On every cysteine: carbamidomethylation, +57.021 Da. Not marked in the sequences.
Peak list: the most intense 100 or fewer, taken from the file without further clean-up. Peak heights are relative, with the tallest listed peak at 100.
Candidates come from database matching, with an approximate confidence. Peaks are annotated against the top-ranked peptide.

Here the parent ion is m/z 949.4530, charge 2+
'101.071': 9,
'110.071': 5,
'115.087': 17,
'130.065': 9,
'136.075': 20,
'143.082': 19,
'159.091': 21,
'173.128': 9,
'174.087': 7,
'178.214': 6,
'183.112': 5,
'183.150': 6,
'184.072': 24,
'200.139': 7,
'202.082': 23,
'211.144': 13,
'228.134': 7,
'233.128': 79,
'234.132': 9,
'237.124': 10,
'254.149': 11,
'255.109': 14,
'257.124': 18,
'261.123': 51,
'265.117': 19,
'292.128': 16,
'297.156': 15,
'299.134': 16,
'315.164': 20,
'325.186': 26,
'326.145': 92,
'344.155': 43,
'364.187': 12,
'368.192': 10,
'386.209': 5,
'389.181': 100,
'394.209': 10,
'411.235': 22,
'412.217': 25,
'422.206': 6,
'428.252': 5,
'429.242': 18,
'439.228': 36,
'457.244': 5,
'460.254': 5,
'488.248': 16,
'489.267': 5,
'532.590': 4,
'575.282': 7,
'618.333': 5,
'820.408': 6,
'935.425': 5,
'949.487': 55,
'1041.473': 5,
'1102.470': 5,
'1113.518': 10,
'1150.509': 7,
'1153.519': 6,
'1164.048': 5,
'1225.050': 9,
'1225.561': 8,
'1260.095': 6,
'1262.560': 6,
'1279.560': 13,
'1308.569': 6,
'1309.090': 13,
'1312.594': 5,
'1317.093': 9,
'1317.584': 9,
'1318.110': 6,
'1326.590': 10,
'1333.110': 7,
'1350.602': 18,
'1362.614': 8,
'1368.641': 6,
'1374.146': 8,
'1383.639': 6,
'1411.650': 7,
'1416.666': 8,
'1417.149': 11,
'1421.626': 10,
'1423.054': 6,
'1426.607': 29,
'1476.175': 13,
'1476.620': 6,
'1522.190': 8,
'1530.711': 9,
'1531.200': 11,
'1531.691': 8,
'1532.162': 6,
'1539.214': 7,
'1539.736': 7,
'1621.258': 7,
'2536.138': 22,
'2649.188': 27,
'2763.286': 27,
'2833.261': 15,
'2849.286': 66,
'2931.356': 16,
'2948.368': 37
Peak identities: 618.333 y5; 820.408 y7; 935.425 y8; 1150.509 y10; 1279.560 y11; 1350.602 y12; 1421.626 y13; 265.117 b2; 364.187 b3; 1262.560 b12-18; 237.124 a2; 101.071 Imm-Q; 136.075 Imm-Y; 159.091 Imm-W
Suggested sequence: TYVLAAESQDAMEGWVK
Probability correct: 90%
Modified residues: none
Formula: C84H128N20O28S
Calculated monoisotopic mass: 1896.8928 Da
Mass error: -0.7 ppm
Bond coverage: 9 of 16
Measured neutral mass: 1896.891 Da
Residues whose order the peaks leave open: T1-Y2, S8-Q9, A11-M12, E13-K17

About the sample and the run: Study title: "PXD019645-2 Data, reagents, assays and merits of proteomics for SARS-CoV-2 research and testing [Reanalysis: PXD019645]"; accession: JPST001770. Cell line proteomes, deep-scale with peptide fractionation; LC-MS/MS on an Orbitrap Fusion Lumos; reanalysed with MaxQuant. Digestion enzyme: trypsin. Instrument of acquisition: Orbitrap Fusion Lumos.